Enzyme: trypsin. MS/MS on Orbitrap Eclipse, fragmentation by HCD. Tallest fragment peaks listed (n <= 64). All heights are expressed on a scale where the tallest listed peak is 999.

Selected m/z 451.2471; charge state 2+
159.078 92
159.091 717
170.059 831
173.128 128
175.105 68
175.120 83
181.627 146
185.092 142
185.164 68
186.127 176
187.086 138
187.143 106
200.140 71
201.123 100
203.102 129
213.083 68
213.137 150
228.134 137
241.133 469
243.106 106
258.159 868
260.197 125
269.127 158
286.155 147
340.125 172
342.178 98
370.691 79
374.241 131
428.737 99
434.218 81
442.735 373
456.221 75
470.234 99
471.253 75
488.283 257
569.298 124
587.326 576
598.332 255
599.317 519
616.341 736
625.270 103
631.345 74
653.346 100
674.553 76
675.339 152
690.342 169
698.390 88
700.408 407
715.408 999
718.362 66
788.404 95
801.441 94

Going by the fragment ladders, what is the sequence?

With a charge of 2+, the precursor at m/z 451.2471 amounts to 900.480 Da as a neutral molecule.

y series, read from the C-terminus, starting from water plus a proton (19.018):
y2 260.197: +241.179 = maybe K + L/I; order not shown
y3 374.241: +114.044 = N
y4 488.283: +114.042 = N
y5 616.341: +128.058 = Q
y6 715.408: +99.067 = V
MH+ - last y ion: 186.08 = W

So far the sequence reads WVQNN[241.179 Da], with masses in place of the unread parts.

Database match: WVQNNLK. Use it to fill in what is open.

LK accounts for the 241.179 gap (calc. 241.179).
Calculated mass 900.482 Da; observed 900.480 Da.

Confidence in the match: high
Interpreted peaks: W immonium 159.091 | int(VQ-CO) 200.140 | int(VQ) 228.134 | int(QN) 243.106 | a(2) 258.159 | y(2) 260.197 | b(2) 286.155 | int(VQN) 342.178 | y(3) 374.241 | precursor-NH3++ 442.735 | int(VQNN) 456.221 | int(QNNL) 470.234 | y(4)-NH3 471.253 | y(4) 488.283 | y(5)-NH3 599.317 | y(5) 616.341 | b(5)-NH3 625.270 | y(6)-NH3 698.390 | y(6) 715.408